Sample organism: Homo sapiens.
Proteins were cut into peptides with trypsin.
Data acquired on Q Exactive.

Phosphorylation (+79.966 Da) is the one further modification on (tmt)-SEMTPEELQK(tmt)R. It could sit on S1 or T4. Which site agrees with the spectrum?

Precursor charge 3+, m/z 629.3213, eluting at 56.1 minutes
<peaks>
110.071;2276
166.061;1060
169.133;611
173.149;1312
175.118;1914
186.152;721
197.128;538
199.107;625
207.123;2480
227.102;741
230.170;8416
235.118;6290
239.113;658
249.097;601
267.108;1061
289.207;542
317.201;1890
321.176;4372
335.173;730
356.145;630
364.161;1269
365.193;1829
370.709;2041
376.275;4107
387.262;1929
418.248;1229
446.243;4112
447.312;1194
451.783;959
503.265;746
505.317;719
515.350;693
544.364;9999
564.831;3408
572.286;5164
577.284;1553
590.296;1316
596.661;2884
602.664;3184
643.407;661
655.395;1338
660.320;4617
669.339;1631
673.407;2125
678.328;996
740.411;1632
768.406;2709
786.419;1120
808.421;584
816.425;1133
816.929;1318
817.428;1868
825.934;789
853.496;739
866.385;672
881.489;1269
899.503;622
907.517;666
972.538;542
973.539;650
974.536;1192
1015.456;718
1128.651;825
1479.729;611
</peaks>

Putting the modification on T4 matches b1 at 317.201, b2 at 446.243 and b3 at 577.284; putting it on S1 does not. Modification site T4, peptide (tmt)-SEMT(ph)PEELQK(tmt)R.

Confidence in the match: 0.99
Marked peaks: 175.118 y1; 230.170 cleaved tag; 289.207 a1; 317.201 b1; 356.145 internal PEE; 387.262 y4++; 418.248 a2; 446.243 b2; 451.783 y5++; 515.350 y2-NH3; 564.831 y7++; 577.284 b3; 596.661 prec-H3PO4+++; 643.407 y3-NH3; 660.320 b4-H3PO4; 1015.456 b7-H3PO4; 1128.651 y7